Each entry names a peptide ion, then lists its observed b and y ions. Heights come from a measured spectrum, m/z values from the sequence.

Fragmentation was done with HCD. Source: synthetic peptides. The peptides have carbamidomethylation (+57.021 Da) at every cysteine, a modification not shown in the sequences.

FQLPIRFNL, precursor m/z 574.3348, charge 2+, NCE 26
132.1019 6 y(1)
246.1448 8 y(2)
276.1343 817 b(2)
380.2292 54 y(6)++
389.2183 191 b(3)
393.2133 8 y(3)
436.7713 54 y(7)++
451.7660 4 b(7)++
508.7874 13 b(8)++
549.3143 28 y(4)
662.3984 18 y(5)
755.4563 18 b(6)
759.4512 999 y(6)
872.5353 572 y(7)
902.5247 16 b(7)
1000.5938 9 y(8)
1016.5676 16 b(8)

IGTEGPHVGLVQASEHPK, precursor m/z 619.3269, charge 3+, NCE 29
147.1128 38 y(1)
171.1128 221 b(2)
244.1656 341 y(2)
272.1605 70 b(3)
299.1532 15 y(5)++
334.6718 40 y(6)++
346.6718 19 b(7)++
381.2245 110 y(3)
396.2060 18 b(8)++
398.7010 67 y(7)++
401.2031 27 b(4)
424.7167 24 b(9)++
448.2352 66 y(8)++
481.2587 52 b(10)++
510.2671 48 y(4)
530.7929 35 b(11)++
582.8222 19 y(11)++
594.8222 48 b(12)++
597.2991 259 y(5)
630.3408 16 b(13)++
651.3517 61 y(12)++
668.3362 500 y(6)
692.3362 31 b(7)
699.8781 93 y(13)++
728.3888 273 y(14)++
791.4046 70 b(8)
792.9101 146 y(15)++
796.3948 341 y(7)
806.9075 33 b(16)++
843.4339 315 y(16)++
848.4261 97 b(9)
855.4339 7 b(17)++
871.9446 999 y(17)++
895.4632 88 y(8)
961.5101 155 b(10)
1008.5472 22 y(9)
1060.5786 114 b(11)
1065.5687 149 y(10)
1164.6372 38 y(11)
1188.6372 12 b(12)
1301.6960 6 y(12)
1475.7489 11 b(15)

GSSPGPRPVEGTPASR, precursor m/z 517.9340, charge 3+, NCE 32
145.0608 25 b(2)
175.1190 28 y(1)
215.6241 212 y(4)++
232.0928 8 b(3)
262.1510 13 y(2)
266.1479 12 y(5)++
333.1881 37 y(3)
386.1670 2 b(5)
430.2408 371 y(4)
457.2405 7 y(9)++
511.2567 2 b(11)++
531.2885 18 y(5)
535.2911 8 y(10)++
583.8174 448 y(11)++
588.3100 97 y(6)
612.3282 415 y(12)++
660.8546 999 y(13)++
704.3706 133 y(14)++
717.3526 33 y(7)
816.4210 4 y(8)
835.4421 6 b(9)
913.4738 27 y(9)
964.4847 6 b(10)
1021.5061 8 b(11)
1122.5538 5 b(12)

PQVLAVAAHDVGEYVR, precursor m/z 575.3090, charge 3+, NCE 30
175.1190 193 y(1)
226.1186 821 b(2)
325.1870 496 b(3)
437.2507 116 y(3)
438.2711 73 b(4)
444.2585 91 b(9)++
487.7382 301 y(8)++
501.7720 140 b(10)++
509.3082 101 b(5)
523.2567 156 y(9)++
551.3062 70 b(11)++
558.7753 291 y(10)++
608.3094 262 y(11)++
623.3148 309 y(5)
643.8280 357 y(12)++
644.3383 282 b(13)++
722.3832 321 y(6)
749.9042 999 y(14)++
813.9335 299 y(15)++
837.4101 466 y(7)
974.4690 261 y(8)
1045.5061 152 y(9)
1116.5432 193 y(10)